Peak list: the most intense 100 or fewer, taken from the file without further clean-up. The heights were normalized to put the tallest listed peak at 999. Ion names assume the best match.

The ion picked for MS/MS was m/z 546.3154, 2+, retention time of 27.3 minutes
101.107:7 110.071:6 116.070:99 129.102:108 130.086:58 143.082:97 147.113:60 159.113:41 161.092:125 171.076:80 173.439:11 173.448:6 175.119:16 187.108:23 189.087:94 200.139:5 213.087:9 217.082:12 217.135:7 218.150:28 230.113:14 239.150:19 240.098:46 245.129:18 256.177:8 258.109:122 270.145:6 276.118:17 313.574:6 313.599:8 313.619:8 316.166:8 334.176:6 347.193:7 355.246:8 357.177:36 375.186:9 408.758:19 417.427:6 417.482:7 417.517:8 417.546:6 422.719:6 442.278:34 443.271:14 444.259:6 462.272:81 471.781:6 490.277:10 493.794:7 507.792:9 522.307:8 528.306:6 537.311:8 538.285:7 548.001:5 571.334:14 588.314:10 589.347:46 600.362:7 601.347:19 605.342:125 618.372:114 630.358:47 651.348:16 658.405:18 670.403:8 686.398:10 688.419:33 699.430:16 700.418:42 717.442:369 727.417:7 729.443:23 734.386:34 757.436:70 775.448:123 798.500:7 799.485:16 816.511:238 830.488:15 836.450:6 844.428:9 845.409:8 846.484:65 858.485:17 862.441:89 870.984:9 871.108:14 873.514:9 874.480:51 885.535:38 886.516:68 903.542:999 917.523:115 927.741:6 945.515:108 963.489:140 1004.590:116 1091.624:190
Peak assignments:
ion	m/z
y1	147.113
y2	218.150
y4	462.272
y5	618.372
y6	717.442
y7	816.511
y7^2	408.758
y8	903.542
y9	1004.590
b2	189.087
b3	276.118
b4	375.186
b6	630.358
b7	727.417
b8	874.480
b9	945.515
y1-H2O	129.102
y1-NH3	130.086
y2-H2O	200.139
y4-H2O	444.259
y5-NH3	601.347
y6-NH3	700.418
y7-NH3	799.485
y8-H2O	885.535
y8-NH3	886.516
y8-H2O^2	443.271
y9-H2O^2	493.794
b2-H2O	171.076
b3-H2O	258.109
b4-H2O	357.177
a2	161.092
a4	347.193
a8	846.484
a9	917.523
prec-H2O^2	537.311
prec	1091.624
int. SV-CO	159.113
int. SV	187.108
int. PF-CO	217.135
int. PF	245.129
int. VR	256.177
int. PFA	316.166
int. VVR	355.246
int. SVVR	442.278
K immonium	101.107
Assignment: STSVVRPFAK
Confidence: high
Modified residues: none; Formula: C49H82N14O14; Mass error: +2.5 ppm; Matched intensity: 73%; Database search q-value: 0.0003; Protein: ATP synthase peripheral stalk subunit OSCP, mitochondrial (ATP5PO, P48047); Neutral mass: 1090.616 Da; Residues whose order the peaks leave open: none

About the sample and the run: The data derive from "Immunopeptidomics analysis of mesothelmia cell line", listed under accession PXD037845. Derived from Homo sapiens. The peptides were not produced by a protease digestion step. MS/MS acquired on Orbitrap Fusion.